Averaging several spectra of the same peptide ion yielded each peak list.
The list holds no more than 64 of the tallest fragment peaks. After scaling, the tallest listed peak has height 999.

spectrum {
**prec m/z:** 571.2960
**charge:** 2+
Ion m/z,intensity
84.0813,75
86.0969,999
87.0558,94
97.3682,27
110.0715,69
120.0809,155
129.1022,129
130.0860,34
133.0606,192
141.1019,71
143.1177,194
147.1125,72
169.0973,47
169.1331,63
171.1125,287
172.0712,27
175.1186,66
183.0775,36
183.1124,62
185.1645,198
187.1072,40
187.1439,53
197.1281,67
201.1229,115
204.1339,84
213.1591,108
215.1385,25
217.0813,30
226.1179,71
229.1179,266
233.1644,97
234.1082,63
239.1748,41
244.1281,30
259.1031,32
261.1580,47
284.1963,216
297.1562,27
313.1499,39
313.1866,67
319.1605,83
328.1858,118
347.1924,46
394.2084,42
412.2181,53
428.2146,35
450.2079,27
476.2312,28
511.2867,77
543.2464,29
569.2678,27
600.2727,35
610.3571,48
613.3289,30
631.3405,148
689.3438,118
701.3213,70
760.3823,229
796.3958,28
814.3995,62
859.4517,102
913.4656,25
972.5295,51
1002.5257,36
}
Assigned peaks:
133.0606: y1
234.1082: y2
543.2464: y5
600.2727: y6
701.3213: y7
814.3995: y8
913.4656: y9
229.1179: b2
328.1858: b3
217.0813: y2-NH3
796.3958: y8-H2O
201.1229: a2
86.0969: immonium L/I
87.0558: immonium N
110.0715: immonium H
Proposed peptides:
- LDVLTGHTATN	99%
Mods: none; Theoretical neutral mass: 1140.5775 Da; Bond coverage: 7 of 10; Protein match: Antigen 43 (flu, P39180); Protein positions: 349-359

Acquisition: Species of origin: Escherichia coli. Dissociation method: HCD.